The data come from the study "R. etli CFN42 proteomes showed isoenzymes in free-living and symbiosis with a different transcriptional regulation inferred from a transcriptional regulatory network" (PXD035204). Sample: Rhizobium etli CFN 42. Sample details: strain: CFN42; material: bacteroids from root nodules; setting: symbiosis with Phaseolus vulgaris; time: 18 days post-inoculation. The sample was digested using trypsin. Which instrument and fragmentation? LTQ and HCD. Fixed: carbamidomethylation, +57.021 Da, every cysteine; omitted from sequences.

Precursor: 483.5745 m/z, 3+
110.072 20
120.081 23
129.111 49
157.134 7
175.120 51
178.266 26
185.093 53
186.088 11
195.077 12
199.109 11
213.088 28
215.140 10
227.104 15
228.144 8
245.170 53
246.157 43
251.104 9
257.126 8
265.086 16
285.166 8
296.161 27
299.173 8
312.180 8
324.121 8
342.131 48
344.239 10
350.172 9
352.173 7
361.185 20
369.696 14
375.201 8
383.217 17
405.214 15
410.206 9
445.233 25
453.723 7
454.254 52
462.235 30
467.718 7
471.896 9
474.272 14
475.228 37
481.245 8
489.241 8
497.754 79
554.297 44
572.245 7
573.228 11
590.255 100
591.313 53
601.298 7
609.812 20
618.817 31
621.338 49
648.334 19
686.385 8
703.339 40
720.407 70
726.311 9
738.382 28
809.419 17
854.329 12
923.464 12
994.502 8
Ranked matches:
- DPELANAFHAAHR (99%)
Mods: none | Chemical formula: C63H93N21O19 | Precursor mass error: +4.1 ppm | Share of listed intensity explained: 54% | Cleavages seen: 12 of 12 | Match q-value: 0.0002 | Protein: Probable transcriptional regulator protein, AraC family (RHE_CH01433, Q2KAA0) | Species: Rhizobium etli | Precursor neutral mass: 1447.702 Da | Order not fixed by the main ion series: none
Matched peaks: 110.072 is immonium H; 120.081 is immonium F; 175.120 is y1+; 185.093 is a2+; 186.088 is int. AN; 195.077 is b2-H2O+; 199.109 is int. PE-CO; 213.088 is b2+; 227.104 is int. PE; 257.126 is int. ANA; 296.161 is y5++; 299.173 is int. LAN; 312.180 is y2+; 324.121 is b3-H2O+; 342.131 is b3+; 361.185 is y6-NH3++; 369.696 is y6++; 383.217 is y3+; 405.214 is y7++; 445.233 is y12+++; 453.723 is y8-NH3++; 454.254 is y4+; 462.235 is y8++; 489.241 is y9-NH3++; 497.754 is y9++; 554.297 is y10++; 591.313 is y5+; 609.812 is y11-H2O++; 618.817 is y11++; 738.382 is y6+; 809.419 is y7+; 923.464 is y8+; 994.502 is y9+